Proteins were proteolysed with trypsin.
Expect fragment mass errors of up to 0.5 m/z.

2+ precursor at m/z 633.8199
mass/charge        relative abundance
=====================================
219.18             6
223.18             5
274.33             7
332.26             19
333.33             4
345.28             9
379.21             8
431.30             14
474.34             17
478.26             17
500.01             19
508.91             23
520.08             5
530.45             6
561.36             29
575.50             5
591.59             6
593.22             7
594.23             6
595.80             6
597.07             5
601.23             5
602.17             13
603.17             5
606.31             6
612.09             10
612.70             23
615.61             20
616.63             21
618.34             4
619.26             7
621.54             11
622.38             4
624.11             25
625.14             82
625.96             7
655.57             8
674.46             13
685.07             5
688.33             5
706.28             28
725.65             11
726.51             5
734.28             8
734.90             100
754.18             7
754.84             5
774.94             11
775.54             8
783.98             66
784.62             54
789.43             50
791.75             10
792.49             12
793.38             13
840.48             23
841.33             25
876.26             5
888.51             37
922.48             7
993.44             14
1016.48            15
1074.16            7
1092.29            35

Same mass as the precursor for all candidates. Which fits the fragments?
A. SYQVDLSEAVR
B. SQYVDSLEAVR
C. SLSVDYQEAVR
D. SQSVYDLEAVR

Pick A, SYQVDLSEAVR.

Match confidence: firm
Annotation:
a2	223.18
y2	274.33
y3	345.28
b3	379.21
y4	474.34
b4	478.26
y9++	508.91
y5	561.36
b5	593.22
precursor-H2O++	625.14
y6	674.46
b6-H2O	688.33
b6	706.28
y7	789.43
b7	793.38
y8	888.51
b8	922.48
b9	993.44
y9	1016.48